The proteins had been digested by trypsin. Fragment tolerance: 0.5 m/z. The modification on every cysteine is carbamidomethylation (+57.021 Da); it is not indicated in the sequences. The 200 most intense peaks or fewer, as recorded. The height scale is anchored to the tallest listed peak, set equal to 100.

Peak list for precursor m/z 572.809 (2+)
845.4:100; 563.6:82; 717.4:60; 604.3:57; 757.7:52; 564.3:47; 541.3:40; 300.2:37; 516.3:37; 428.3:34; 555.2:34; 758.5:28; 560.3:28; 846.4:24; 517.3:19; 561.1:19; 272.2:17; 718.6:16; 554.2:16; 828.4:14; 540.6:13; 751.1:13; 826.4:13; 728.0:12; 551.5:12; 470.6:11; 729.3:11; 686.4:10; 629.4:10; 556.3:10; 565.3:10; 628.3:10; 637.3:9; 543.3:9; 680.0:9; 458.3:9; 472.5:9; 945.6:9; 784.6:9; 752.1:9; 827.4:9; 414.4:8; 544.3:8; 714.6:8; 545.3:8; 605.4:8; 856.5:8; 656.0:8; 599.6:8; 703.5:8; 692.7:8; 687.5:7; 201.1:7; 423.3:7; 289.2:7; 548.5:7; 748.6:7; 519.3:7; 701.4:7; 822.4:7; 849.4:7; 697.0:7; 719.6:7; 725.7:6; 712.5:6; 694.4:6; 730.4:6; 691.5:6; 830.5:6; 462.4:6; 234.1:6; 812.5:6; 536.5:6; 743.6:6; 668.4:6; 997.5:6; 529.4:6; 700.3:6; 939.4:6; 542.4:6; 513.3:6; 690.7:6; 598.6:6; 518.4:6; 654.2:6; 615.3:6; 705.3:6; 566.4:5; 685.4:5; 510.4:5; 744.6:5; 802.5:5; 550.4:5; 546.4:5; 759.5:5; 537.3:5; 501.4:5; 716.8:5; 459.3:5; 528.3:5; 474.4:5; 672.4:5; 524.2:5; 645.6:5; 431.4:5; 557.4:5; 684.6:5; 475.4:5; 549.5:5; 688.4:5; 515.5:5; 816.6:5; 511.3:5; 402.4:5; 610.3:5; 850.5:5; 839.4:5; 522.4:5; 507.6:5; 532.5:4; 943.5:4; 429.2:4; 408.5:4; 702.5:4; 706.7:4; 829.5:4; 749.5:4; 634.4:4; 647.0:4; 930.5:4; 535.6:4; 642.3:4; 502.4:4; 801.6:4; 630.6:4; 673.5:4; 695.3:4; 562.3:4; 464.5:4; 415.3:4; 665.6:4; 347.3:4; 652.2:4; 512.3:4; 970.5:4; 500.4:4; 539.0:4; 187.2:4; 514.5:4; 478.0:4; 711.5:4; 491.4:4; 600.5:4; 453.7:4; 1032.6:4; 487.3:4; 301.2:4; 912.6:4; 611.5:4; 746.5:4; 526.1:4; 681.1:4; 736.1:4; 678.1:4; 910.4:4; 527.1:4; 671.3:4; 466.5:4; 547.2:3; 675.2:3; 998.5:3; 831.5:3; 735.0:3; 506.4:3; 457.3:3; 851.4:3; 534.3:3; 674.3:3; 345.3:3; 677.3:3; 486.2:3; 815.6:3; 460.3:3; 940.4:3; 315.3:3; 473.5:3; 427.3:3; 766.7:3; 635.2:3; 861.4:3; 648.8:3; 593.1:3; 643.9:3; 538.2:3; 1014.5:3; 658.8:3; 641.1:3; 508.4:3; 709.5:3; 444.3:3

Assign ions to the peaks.
ion	m/z
y2	289.2
y4	517.3
y5	604.3
y6	717.4
y7	845.4
y8²⁺	516.3
b2	300.2
b3	428.3
b4	541.3
b5	628.3
b7	856.5
b8	970.5
y7-H2O²⁺	414.4
b5-H2O	610.3
a2 or y2-NH3	272.2
y7-NH3 or a7	828.4
p-H2O²⁺	563.6
b3+i	429.2
y4+i	518.4
b4+i	542.4
y5+i	605.4
y6+i	718.6
y7+i	846.4

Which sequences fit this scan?
IWQLSDLNR (confidence 0.99)

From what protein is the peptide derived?
RalBP1-associated Eps domain-containing protein 1 (A0A8W8J4M4), residues 388 to 396 (other genes whose proteins hold it: 1).

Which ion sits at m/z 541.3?
m/z 541.3: b4, the first 4 residues (IWQL), charge 1+.

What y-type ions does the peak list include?
y2, y4, y5, y6, y7 and y8.